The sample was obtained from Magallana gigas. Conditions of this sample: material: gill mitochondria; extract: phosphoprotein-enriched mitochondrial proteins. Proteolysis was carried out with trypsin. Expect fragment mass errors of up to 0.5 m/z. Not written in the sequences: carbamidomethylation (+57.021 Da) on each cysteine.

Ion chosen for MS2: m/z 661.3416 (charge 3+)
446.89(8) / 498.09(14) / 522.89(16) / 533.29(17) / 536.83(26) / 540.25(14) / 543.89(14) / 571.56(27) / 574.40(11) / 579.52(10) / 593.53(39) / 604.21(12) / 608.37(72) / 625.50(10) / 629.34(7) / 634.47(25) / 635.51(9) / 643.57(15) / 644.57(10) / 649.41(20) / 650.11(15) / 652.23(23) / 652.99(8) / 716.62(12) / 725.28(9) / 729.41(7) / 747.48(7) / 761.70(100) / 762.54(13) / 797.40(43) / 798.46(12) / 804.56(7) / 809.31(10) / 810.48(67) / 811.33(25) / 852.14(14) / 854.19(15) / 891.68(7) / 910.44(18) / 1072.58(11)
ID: VPLHGPEGDGILYTWATR
Est. probability: 90%
Close rivals: none close
Modifications: none; Formula: C91H136N24O26; Source protein: Uncharacterized protein (A0A8W8L445); Residues: 88-105; Organism: Magallana gigas; Precursor neutral mass: 1981.003 Da; Stretches of unproven order: V1-I11, W15-A16, T17-R18
Peak identities: y4 = 533.29, y5 = 634.47, y6 = 797.40, y7 = 910.44, b11 = 1072.58, b11++ = 536.83, b12++ = 593.53, b14++ = 725.28, b16++ = 854.19, b14-H2O++ = 716.62, y5 M+1 = 635.51, y6 M+1 = 798.46